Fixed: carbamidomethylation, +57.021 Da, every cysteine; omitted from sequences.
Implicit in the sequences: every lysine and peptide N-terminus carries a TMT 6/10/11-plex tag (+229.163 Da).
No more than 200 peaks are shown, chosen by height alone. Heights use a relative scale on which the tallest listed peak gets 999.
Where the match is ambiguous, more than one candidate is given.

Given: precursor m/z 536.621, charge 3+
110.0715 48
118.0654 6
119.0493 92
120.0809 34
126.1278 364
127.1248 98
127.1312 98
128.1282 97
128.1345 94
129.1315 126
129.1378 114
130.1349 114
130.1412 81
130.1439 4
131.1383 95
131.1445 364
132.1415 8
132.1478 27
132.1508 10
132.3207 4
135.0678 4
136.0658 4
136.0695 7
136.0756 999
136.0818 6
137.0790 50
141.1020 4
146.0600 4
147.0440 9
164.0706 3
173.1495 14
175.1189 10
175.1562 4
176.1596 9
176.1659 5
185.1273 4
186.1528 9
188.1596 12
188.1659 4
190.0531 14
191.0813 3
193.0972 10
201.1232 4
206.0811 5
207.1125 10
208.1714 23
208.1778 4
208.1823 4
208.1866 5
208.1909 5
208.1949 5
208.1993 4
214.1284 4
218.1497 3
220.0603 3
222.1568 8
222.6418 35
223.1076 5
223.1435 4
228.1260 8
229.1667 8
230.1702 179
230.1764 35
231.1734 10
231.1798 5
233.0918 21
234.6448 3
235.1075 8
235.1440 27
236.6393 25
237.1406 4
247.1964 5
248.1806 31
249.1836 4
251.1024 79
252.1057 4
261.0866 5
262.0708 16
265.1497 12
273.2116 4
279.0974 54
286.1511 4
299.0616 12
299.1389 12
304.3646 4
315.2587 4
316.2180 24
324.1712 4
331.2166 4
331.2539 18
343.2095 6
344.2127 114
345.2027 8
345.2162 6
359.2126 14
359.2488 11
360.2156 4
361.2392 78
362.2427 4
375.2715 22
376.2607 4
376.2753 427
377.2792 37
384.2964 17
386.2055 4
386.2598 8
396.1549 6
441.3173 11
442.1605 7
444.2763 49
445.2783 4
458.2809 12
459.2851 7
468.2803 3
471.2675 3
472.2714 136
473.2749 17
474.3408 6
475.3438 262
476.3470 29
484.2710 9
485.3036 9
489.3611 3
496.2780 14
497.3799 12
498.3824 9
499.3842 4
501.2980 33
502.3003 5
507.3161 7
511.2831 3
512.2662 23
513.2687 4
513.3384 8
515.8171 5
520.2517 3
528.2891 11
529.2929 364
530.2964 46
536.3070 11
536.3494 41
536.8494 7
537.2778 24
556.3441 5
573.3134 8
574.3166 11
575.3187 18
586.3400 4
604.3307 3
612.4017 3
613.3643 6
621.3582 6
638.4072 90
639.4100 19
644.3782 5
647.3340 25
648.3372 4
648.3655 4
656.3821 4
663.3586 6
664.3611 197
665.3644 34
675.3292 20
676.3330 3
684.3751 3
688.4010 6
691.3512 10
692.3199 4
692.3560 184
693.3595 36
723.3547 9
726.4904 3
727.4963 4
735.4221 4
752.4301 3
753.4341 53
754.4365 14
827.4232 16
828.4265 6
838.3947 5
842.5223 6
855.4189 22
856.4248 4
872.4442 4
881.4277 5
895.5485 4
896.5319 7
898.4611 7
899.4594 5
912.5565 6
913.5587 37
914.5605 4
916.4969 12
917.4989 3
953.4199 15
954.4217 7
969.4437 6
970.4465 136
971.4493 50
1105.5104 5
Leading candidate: NQGYYDYVK - high, 99%
Elemental formula: C69[13C]8H112N14[15N]2O21
Calculated mass: 1606.8397 Da
Matched intensity: 80%
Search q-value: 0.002
Protein match: 2-oxoglutarate dehydrogenase complex component E1 (OGDH, Q02218)
Position in protein: 962-970
Taxon: Homo sapiens
Precursor neutral mass: 1606.841 Da
Identified fragments: 126.1278 is reporter, 127.1248 is reporter, 127.1312 is reporter, 128.1282 is reporter, 128.1345 is reporter, 129.1315 is reporter, 129.1378 is reporter, 130.1349 is reporter, 130.1412 is reporter, 130.1439 is reporter, 131.1383 is reporter, 131.1445 is reporter, 132.1415 is reporter+i, 132.1478 is reporter+i, 136.0756 is immonium Y, 137.0790 is immonium Y+i, 230.1702 is cleaved tag, 231.1734 is cleaved tag+i, 251.1024 is internal YD-CO, 252.1057 is internal YD-CO+i, 279.0974 is internal YD, 316.2180 is a(1), 344.2127 is b(1), 345.2162 is b(1)+i, 359.2488 is y(1)-NH3, 376.2753 is y(1), 377.2792 is y(1)+i, 442.1605 is internal YYD, 444.2763 is a(2), 445.2783 is a(2)+i, 472.2714 is b(2), 473.2749 is b(2)+i, 475.3438 is y(2), 476.3470 is y(2)+i, 501.2980 is a(3), 502.3003 is a(3)+i, 511.2831 is b(3)-H2O, 512.2662 is b(3)-NH3, 513.2687 is b(3)-NH3+i, 529.2929 is b(3), 530.2964 is b(3)+i, 638.4072 is y(3), 639.4100 is y(3)+i, 664.3611 is a(4), 665.3644 is a(4)+i, 675.3292 is b(4)-NH3, 676.3330 is b(4)-NH3+i, 692.3560 is b(4), 693.3595 is b(4)+i, 735.4221 is y(4)-H2O, 753.4341 is y(4), 754.4365 is y(4)+i, 827.4232 is a(5), 828.4265 is a(5)+i, 838.3947 is b(5)-NH3, 855.4189 is b(5), 856.4248 is b(5)+i, 916.4969 is y(5), 917.4989 is y(5)+i, 953.4199 is b(6)-NH3, 954.4217 is b(6)-NH3+i, 970.4465 is b(6), 971.4493 is b(6)+i

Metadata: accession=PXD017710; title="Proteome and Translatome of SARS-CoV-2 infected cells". The sample analysed here came from Homo sapiens. Conditions of this sample: run type: fraction series; material: cells; fraction: 3. Peptides were generated by digestion with trypsin. MS instrument: Q Exactive HF | fragmentation: HCD.